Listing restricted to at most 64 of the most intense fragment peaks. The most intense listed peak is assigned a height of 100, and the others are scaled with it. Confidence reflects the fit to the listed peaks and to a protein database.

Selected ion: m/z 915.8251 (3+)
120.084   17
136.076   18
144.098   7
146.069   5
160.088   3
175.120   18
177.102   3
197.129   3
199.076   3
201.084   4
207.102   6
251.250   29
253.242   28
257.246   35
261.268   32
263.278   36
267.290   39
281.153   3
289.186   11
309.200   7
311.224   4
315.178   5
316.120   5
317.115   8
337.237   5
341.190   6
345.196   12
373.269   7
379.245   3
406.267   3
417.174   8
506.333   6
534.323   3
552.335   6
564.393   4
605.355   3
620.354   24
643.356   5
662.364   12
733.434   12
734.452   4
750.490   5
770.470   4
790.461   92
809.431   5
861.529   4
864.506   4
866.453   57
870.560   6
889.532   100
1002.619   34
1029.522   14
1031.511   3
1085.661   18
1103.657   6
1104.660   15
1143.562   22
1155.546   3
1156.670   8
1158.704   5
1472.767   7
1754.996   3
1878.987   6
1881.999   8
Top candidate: (+304.21)-TVDIGVITAEDALNYGFSGVMLR
Confidence in the match: high
PTMs: a TMTpro tag on the N-terminus
Precursor error: +5.6 ppm
Matched intensity: 51%
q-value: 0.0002
Fragment ions:
  175.120 y1 +R
  662.364 y6
  809.431 y7 +F
  866.453 y8 +G
  1029.522 y9 +Y
  1143.562 y10 +N
  406.267 b1 +(+304.21)-T
  620.354 b3 +VD
  733.434 b4 +I
  790.461 b5 +G
  889.532 b6 +V
  1002.619 b7 +I
  1103.657 b8 +T
  1085.661 b8-H2O
  1156.670 b9-H2O
  861.529 a6
  136.076 Imm-Y

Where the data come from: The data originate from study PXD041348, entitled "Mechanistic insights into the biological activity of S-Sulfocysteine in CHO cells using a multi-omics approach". The sample originates from Cricetulus griseus. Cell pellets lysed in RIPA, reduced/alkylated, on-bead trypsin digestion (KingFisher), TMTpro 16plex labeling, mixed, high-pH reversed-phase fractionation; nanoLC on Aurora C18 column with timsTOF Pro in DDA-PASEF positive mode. Recorded for this sample: run type: fraction series; strain: CHO-K1 GS; material: cells; extract: tryptic peptides, high pH reversed-phase fraction; fraction: fraction 3. The peptides come from proteins digested with trypsin. Data acquired on timsTOF Pro.